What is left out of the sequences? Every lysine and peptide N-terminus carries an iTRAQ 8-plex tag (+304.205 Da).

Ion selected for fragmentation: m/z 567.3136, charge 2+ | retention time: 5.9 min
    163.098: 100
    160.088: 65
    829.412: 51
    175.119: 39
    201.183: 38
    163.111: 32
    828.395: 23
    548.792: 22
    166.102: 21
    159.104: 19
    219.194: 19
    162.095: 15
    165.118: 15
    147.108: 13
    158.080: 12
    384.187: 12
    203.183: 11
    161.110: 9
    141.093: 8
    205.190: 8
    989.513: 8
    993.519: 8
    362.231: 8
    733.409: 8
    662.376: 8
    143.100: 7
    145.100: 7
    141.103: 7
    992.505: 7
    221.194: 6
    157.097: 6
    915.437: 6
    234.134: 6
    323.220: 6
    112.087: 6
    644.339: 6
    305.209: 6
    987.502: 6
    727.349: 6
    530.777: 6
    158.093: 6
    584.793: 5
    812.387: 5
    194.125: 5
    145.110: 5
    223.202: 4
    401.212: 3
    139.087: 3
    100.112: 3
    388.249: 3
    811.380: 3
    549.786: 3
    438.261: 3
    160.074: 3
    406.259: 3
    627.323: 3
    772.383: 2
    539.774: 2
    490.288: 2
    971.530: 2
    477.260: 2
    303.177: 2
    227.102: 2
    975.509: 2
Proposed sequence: GQTAAPER
Confidence: fairly confident
Runners-up: none found
Elemental formula: C40[13C]7H80N15[15N]O16; Explained intensity: 14%; Bonds covered: 5 of 7; Observed mass: 1132.613 Da
Fragment matches:
    163.098: 100 none
    160.088: 65 none
    829.412: 51 none
    175.119: 39 y1+
    201.183: 38 none
    163.111: 32 none
    828.395: 23 none
    548.792: 22 none
    166.102: 21 none
    159.104: 19 none
    219.194: 19 none
    162.095: 15 none
    165.118: 15 none
    147.108: 13 none
    158.080: 12 none
    384.187: 12 y3-NH3+
    203.183: 11 none
    161.110: 9 none
    141.093: 8 none
    205.190: 8 none
    989.513: 8 none
    993.519: 8 none
    362.231: 8 b1+
    733.409: 8 b5+
    662.376: 8 b4+
    143.100: 7 none
    145.100: 7 none
    141.103: 7 none
    992.505: 7 none
    221.194: 6 none
    157.097: 6 none
    915.437: 6 none
    234.134: 6 none
    323.220: 6 none
    112.087: 6 R-NH3 immonium
    644.339: 6 y6+
    305.209: 6 intact tag
    987.502: 6 none
    727.349: 6 none
    530.777: 6 none
    158.093: 6 y1-NH3+
    584.793: 5 none
    812.387: 5 none
    194.125: 5 none
    145.110: 5 none
    223.202: 4 none
    401.212: 3 y3+
    139.087: 3 none
    100.112: 3 none
    388.249: 3 none
    811.380: 3 none
    549.786: 3 none
    438.261: 3 none
    160.074: 3 none
    406.259: 3 none
    627.323: 3 none
    772.383: 2 y7+
    539.774: 2 none
    490.288: 2 b2+
    971.530: 2 none
    477.260: 2 none
    303.177: 2 none
    227.102: 2 none
    975.509: 2 none

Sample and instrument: Organism of origin: Acanthochromis polyacanthus. Experimental condition: material: whole brain; time: juvenile, 5 weeks old; extract: protein, tryptic peptides, SCX fractionated; mixed channels: control and elevated CO2 (short-term, long-term, inter-generational) for sensitive and tolerant parental phenotypes. Digestion enzyme: trypsin. Tandem mass spectra were obtained on Q Exactive HF.